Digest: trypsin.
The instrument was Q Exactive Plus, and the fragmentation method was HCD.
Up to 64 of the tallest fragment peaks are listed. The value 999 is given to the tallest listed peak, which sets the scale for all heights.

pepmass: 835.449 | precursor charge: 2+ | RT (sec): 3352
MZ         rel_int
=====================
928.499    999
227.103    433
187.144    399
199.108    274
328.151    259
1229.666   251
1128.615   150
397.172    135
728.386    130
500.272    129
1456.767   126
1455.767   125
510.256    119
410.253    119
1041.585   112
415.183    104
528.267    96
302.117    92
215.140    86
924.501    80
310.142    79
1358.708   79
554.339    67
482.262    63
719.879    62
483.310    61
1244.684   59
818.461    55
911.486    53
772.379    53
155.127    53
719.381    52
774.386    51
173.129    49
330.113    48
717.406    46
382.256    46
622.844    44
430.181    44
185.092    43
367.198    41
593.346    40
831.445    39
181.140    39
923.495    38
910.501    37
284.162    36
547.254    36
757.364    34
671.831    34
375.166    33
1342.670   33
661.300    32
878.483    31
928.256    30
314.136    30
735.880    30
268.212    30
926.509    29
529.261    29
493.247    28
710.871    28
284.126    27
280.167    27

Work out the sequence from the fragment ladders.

For the precursor at m/z 835.449 in charge state 2+, the neutral mass is 1668.883 Da.

y ladder (C-terminus first), start = water + proton (19.018):
y1 155.127: +136.109 = K(+8.01)
y2 268.212: +113.085 = L/I
y3 382.256: +114.044 = N
y4 483.310: +101.054 = T
y5 554.339: +71.029 = A
y6 717.406: +163.067 = Y
y7 831.445: +114.039 = N
y8 928.499: +97.054 = P
y9 1041.585: +113.086 = L/I
y10 1128.615: +87.030 = S
y11 1229.666: +101.051 = T
y12 1358.708: +129.042 = E
y13 1455.767: +97.059 = P
Intact peptide (MH+) less the final y ion: 214.12 = tentatively L/I + T, order unknown

That gives {214.12}PETSLPNYATNLK[+8.0142]; these steps do not settle the rest. Any L could be I.

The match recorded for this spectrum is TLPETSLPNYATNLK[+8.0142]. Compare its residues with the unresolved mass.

TL weighs 214.132, for the gap of 214.12.
Total: 1668.881 Da calculated, 1668.883 Da from the precursor.

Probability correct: 99%
What each peak is:
m/z 155.127: y1
m/z 187.144: a2
m/z 199.108: internal PE-CO
m/z 215.140: b2
m/z 227.103: internal PE
m/z 268.212: y2
m/z 310.142: internal PET-H2O
m/z 328.151: internal PET
m/z 375.166: internal PNY
m/z 382.256: y3
m/z 415.183: internal PETS
m/z 483.310: y4
m/z 528.267: internal PETSL
m/z 547.254: internal PNYAT
m/z 554.339: y5
m/z 661.300: internal PNYATN
m/z 717.406: y6
m/z 719.381: y13-H2O 2+
m/z 719.879: y13-NH3 2+
m/z 728.386: y13 2+
m/z 831.445: y7
m/z 910.501: y8-H2O
m/z 928.499: y8
m/z 1041.585: y9
m/z 1128.615: y10
m/z 1229.666: y11
m/z 1358.708: y12
m/z 1455.767: y13
m/z 1456.767: y13 13C